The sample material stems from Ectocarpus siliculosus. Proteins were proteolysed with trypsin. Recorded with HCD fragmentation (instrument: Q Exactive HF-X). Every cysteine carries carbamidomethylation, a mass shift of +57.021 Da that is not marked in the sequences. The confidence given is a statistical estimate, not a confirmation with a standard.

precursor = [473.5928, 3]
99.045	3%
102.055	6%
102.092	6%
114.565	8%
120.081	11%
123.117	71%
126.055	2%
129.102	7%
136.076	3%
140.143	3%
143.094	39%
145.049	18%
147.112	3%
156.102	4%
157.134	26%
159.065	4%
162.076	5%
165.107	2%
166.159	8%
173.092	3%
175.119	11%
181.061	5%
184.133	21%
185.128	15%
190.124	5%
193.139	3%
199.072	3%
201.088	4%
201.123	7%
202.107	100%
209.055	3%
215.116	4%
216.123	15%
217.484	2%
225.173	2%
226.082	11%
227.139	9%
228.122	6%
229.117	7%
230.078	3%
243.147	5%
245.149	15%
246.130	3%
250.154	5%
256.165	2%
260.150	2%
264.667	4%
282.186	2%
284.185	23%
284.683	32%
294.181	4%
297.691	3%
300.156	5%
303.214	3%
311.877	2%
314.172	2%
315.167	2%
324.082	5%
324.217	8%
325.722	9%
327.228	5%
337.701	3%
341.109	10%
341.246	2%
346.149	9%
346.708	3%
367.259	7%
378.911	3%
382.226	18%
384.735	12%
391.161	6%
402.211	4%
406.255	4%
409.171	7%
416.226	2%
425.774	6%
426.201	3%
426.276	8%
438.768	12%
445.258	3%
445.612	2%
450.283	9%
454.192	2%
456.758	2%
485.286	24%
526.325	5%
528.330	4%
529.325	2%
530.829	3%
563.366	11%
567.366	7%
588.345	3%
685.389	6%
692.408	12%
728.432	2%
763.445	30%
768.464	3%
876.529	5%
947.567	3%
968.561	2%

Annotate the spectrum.
175.119 y1+ +R | 303.214 y2+ +K | 450.283 y3+ +F | 563.366 y4+ +L | 282.186 y4++ | 692.408 y5+ +E | 346.708 y5++ | 763.445 y6+ +A | 382.226 y6++ | 876.529 y7+ +I | 438.768 y7++ | 947.567 y8+ +A | 530.829 y9++ +L | 588.345 y10++ +D | 337.701 y5-H2O++ | 226.082 b2-H2O+ | 341.109 b3-H2O+ | 454.192 b4-H2O+ | 102.055 a1+ | 120.081 Imm-F

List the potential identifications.
ENDLAIAELFKR - very high

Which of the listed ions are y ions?
y1, y2, y3, y4, y5, y6, y7, y8, y9 and y10.

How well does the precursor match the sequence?
That is an error of 0.0 ppm, since the calculated m/z is 473.5928.

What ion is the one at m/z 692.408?
The peak at m/z 692.408 is assigned to y5+, which represents the last 5 residues (ELFKR), charge 1+.